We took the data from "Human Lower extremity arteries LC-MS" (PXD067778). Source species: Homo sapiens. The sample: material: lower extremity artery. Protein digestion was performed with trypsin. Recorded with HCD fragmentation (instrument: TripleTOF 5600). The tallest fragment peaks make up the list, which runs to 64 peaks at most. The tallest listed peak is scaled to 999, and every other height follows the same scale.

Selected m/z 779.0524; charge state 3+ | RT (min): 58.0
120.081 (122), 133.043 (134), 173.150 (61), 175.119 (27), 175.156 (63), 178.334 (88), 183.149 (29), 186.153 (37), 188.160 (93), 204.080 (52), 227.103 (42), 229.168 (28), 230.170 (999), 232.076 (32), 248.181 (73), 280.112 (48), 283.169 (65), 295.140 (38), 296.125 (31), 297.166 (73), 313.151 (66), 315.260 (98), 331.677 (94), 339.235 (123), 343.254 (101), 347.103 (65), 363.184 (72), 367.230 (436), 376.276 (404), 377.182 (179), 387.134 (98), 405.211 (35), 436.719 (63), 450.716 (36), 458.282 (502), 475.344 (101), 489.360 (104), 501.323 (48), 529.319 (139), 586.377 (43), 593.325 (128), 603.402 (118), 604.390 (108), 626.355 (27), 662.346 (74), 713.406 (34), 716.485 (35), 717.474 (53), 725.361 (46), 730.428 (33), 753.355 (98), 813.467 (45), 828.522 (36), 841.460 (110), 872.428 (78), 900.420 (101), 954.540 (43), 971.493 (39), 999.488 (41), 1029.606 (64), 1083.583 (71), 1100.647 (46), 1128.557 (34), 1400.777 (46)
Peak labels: y1 (376.28), y2 (489.36), y3 (603.40), y4 (716.49), b1 (367.23), b3 (593.33), b3(2+) (297.17), b4 (753.36), b4(2+) (377.18), b5 (900.42), b5(2+) (450.72), b6 (999.49), y3-17 (586.38), a1 (339.24), a4 (725.36), a5 (872.43), a6 (971.49), internal C(cam)AD (347.10), internal PEC(cam) (387.13), imm. F (120.08), imm. C(cam) (133.04), cleaved tag (230.17)
Best match: (tmt)-HPEC(cam)FVC(cam)ADC(cam)NLNLK(tmt)
Match probability: 99%
Theoretical neutral mass: 2334.1325 Da; Precursor mass error: +1.2 ppm; Intensity explained: 54%; Bond coverage: 9 of 14; From protein: PDZ and LIM domain protein 3 (PDLIM3, Q53GG5); Residues: 314-328; Species: Homo sapiens; Neutral mass: 2334.135 Da; Order taken from the database: P2-E3, C7-N11